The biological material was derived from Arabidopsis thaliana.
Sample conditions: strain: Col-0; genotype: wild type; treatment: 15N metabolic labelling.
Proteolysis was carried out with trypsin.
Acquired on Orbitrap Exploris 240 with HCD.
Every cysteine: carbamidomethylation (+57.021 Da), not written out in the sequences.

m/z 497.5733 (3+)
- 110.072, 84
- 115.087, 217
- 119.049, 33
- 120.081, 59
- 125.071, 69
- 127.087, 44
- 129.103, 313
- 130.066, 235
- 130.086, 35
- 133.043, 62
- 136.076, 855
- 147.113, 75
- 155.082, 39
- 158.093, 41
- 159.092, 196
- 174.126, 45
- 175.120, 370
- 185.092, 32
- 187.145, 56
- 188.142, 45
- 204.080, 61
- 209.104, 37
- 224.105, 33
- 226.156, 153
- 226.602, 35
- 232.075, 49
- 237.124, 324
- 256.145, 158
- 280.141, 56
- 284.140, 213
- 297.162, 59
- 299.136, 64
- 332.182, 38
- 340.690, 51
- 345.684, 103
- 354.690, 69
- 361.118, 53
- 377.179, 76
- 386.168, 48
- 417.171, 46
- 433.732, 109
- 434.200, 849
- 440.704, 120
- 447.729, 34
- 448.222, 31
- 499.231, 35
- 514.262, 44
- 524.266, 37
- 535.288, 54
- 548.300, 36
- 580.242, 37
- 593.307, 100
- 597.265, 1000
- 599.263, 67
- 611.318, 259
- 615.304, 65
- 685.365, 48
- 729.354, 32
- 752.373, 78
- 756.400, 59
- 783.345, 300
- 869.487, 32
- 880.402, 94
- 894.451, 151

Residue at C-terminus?
R = arginine.

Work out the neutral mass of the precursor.
Multiplying (m/z − 1.00728) by 3 gives a neutral mass of 1489.698 Da.

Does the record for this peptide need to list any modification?
Modifications to report: none.

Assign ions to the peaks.
127.087 (GP-28 internal) | 136.076 (imm Y) | 155.082 (GP internal) | 158.093 (y1-17) | 159.092 (imm W) | 175.120 (y1) | 185.092 (PS internal) | 226.156 (b2) | 256.145 (PW-28 internal) | 284.140 (PW internal) | 299.136 (y5^2) | 345.684 (b8-18^2) | 354.690 (b8^2) | 377.179 (y3) | 417.171 (y4-17) | 434.200 (y4) | 440.704 (y7^2) | 447.729 (b9^2) | 580.242 (y5-17) | 593.307 (b7-18) | 597.265 (y5) | 611.318 (b7) | 783.345 (y6) | 880.402 (y7) | 894.451 (b9)

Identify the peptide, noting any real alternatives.
PKGPSGSPWYGSDR
Match confidence: 99%

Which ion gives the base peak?
The peak at m/z 597.265 is y5: the last 5 residues (YGSDR), charge 1+.

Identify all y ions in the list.
y1, y3, y4, y5, y6 and y7.